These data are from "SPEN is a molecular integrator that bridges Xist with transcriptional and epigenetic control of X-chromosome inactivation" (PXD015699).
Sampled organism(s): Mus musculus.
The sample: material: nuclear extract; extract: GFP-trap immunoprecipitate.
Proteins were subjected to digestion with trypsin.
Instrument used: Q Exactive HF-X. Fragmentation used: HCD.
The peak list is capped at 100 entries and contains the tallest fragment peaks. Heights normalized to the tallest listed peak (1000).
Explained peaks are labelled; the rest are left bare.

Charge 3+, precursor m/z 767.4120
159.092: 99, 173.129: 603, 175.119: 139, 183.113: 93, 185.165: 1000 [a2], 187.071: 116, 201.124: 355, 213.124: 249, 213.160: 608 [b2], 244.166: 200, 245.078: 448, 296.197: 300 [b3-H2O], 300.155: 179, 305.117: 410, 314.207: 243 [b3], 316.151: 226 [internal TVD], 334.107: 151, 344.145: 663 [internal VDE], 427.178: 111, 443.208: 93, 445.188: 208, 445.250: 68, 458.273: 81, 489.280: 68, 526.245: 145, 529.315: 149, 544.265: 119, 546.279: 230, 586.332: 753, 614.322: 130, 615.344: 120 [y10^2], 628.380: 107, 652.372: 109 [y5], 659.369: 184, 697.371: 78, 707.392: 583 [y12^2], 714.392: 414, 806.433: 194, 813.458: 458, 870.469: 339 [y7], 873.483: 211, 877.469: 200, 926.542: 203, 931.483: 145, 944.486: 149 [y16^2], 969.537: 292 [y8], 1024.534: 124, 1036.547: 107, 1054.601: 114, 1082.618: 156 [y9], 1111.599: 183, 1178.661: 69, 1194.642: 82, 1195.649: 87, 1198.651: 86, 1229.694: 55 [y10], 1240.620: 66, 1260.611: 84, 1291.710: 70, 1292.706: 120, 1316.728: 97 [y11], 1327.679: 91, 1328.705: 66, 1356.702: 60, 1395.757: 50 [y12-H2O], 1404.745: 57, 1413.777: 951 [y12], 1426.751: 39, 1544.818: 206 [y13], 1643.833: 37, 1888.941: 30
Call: LVTVDEVMPSFLVAFKETFK (confidence 99%)
Modifications: none | Precursor error: -1.4 ppm | Intensity explained: 41% | Precursor neutral mass: 2299.214 Da | Residues the ladder does not order: L1-V2, D5-V7, A14-F15, K16-K20